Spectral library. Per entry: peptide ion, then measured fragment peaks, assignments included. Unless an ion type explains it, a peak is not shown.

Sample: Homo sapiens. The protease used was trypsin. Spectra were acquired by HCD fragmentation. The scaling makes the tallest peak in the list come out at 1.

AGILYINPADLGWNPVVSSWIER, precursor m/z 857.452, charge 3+
<peaks>
m/z 136.076: 0.092 (immonium Y)
m/z 159.092: 0.504 (immonium W)
m/z 169.134: 0.247 (internal-PV-CO)
m/z 175.119: 0.127 (y1)
m/z 197.128: 0.215 (internal-PV)
m/z 212.103: 0.053 (internal-NP)
m/z 228.135: 0.038 (internal-IN)
m/z 242.150: 0.270 (b3)
m/z 244.108: 0.040 (internal-GW)
m/z 249.160: 0.071 (internal-LY-CO)
m/z 277.155: 0.066 (internal-LY)
m/z 284.125: 0.060 (internal-PAD)
m/z 296.196: 0.040 (internal-PVV)
m/z 301.130: 0.043 (internal-WN)
m/z 304.162: 0.052 (y2)
m/z 311.171: 0.041 (internal-NPV)
m/z 327.239: 0.067 (a4)
m/z 355.234: 0.124 (b4)
m/z 358.151: 0.047 (internal-GWN)
m/z 391.197: 0.041 (internal-YIN)
m/z 397.209: 0.052 (internal-PADL)
m/z 398.167: 0.065 (internal-NPAD)
m/z 417.245: 0.051 (y3)
m/z 490.303: 0.087 (a5)
m/z 518.298: 0.190 (b5)
m/z 536.792: 0.102 (y9²⁺)
m/z 631.382: 0.088 (b6)
m/z 640.310: 0.049 (internal-PADLGW)
m/z 690.356: 0.134 (y5)
m/z 728.395: 0.158 (b7-NH3)
m/z 745.422: 0.060 (b7)
m/z 777.388: 0.541 (y6)
m/z 876.457: 0.623 (y7)
m/z 975.525: 0.121 (y8)
m/z 1072.578: 1.000 (y9)
m/z 1186.617: 0.176 (y10)
m/z 1198.638: 0.091 (b12)
</peaks>
P(correct): 99%